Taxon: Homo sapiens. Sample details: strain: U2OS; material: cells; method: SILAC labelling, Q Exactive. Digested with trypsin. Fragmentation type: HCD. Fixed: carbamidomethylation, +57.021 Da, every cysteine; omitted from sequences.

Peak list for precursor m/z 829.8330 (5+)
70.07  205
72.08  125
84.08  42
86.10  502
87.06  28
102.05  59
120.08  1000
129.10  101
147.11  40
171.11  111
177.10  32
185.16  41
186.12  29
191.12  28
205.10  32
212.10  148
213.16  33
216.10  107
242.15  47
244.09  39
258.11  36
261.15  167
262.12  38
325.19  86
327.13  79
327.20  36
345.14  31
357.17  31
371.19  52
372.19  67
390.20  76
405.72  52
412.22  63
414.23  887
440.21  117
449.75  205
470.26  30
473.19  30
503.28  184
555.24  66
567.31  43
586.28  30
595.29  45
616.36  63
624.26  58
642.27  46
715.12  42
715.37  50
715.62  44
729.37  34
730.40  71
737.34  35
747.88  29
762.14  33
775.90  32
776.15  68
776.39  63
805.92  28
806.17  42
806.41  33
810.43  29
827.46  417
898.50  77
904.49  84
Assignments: y1 +K = 147.11; y2 +N = 261.15; y3 +E = 390.20; y4 +L = 503.28; y5 +I = 616.36; y6 +N = 730.40; y7 +P = 827.46; y7++ = 414.23; y8 +A = 898.50; y8++ = 449.75; b2 +IG = 171.11; b3 +A = 242.15; b4 +E = 371.19; b5 +V = 470.26; y1-H2O = 129.10; y3-H2O = 372.19; y7-NH3 = 810.43; y7-NH3++ = 405.72; GF-CO internal = 177.10; VI-CO internal = 185.16; GK internal = 186.12; GF internal = 205.10; PN internal = 212.10; VI internal = 213.16; TN internal = 216.10; EN internal = 244.09; GAE internal = 258.11; GGF internal = 262.12; PNI internal = 325.19; NVI internal = 327.20; LEN internal = 357.17; PNILE internal = 567.31; immonium P = 70.07; immonium V = 72.08; immonium K-NH3 = 84.08; immonium L/I = 86.10; immonium N = 87.06; immonium E = 102.05; immonium F = 120.08
Putative IDs: {"IGAEVYHNLKNVIKEKYGKDATNVGDEGGFAPNILENK": "90%"}
Precursor error: +1.4 ppm | Explained intensity: 82% | Protein match: Alpha-enolase (ENO1, P06733) | Order not fixed by the main ion series: I1-G2, Y6-F30